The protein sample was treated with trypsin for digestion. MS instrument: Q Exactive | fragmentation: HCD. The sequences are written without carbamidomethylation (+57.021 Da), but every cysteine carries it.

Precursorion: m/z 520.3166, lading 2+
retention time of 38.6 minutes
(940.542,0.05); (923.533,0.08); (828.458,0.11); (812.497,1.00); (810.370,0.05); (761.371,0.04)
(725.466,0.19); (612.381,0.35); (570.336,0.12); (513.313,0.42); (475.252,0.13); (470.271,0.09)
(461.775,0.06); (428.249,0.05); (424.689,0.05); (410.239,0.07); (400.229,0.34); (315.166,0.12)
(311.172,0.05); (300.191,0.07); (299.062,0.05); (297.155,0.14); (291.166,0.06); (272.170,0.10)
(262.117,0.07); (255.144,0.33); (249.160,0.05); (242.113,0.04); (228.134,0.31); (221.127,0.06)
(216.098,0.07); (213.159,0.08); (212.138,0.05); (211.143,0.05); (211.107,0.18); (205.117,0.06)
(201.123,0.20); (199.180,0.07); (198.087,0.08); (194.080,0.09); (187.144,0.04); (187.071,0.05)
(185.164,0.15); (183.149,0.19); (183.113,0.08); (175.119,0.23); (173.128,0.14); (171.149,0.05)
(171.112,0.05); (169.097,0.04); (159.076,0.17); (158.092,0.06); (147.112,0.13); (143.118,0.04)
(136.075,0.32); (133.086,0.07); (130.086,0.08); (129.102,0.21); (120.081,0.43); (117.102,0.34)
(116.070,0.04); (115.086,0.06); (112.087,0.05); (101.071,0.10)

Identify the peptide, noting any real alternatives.
VQSLVLGAPR (confidence 99%)

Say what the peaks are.
Q immonium 101.07
R-NH3 immonium 112.09
LG-CO internal 143.12
y1-NH3 158.09
AP internal 169.10
LG internal 171.11
SL-CO internal 173.13
y1 175.12
SL-H2O internal 183.11
LV-CO internal 185.16
QS-H2O internal 198.09
SL internal 201.12
b2-NH3 211.11
LV internal 213.16
QS internal 216.10
b2 228.13
y2-NH3 255.14
y2 272.17
b3-H2O 297.16
SLV internal 300.19
b3 315.17
y4 400.23
b4-H2O 410.24
b4 428.25
y9-H2O^2+ 461.78
y5 513.31
y6 612.38
y7 725.47
y8 812.50
y9-NH3 923.53

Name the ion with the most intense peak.
You are looking at y8 at m/z 812.497, which corresponds to the last 8 residues (SLVLGAPR), charge 1+.